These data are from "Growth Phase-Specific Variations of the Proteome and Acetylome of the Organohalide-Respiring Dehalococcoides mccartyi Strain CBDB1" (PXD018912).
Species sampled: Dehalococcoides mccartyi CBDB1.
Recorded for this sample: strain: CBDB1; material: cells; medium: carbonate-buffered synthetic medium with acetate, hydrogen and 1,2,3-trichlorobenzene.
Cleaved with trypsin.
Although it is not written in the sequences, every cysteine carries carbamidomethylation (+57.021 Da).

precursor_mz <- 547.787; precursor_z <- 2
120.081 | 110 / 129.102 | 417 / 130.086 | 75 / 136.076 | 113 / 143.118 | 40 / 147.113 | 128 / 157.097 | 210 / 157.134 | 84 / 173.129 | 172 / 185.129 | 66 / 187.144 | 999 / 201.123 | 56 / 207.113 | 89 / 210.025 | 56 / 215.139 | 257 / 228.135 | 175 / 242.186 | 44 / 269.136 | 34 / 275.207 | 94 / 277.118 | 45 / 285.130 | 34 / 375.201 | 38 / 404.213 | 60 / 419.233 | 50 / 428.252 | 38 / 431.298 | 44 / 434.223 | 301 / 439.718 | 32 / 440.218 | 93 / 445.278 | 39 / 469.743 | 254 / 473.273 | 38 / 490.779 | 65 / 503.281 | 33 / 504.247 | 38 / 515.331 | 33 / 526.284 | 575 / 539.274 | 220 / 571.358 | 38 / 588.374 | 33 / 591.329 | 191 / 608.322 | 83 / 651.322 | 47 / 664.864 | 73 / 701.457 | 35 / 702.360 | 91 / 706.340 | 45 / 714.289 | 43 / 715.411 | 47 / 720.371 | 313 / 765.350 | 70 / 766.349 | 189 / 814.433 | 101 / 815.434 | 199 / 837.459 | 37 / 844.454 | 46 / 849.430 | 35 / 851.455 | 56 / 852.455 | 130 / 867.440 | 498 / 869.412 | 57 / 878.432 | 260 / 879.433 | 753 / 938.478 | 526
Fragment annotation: 147.113 (y1); 275.207 (y2); 431.298 (y4); 591.329 (y5); 720.371 (y6); 867.440 (y7); 434.223 (y7++); 938.478 (y8); 469.743 (y8++); 157.097 (b1); 228.135 (b2); 375.201 (b3); 504.247 (b4); 130.086 (y1-NH3); 702.360 (y6-H2O); 849.430 (y7-H2O); 129.102 (a1); 539.274 (precursor-NH3++); 277.118 (int(FE)); 120.081 (imm F)
Peptide: (+43.01)-LAFECGVKK
Assignment confidence: 85%
Mods: carbamylation on the N-terminus
Monoisotopic mass: 1093.5590 Da
Bond coverage: 7 of 8
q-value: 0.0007
Protein match: [Fe] hydrogenase, large subunit HymC (hymC, A0A916NU51)
Position in protein: 112-120
Order taken from the database: G6-V7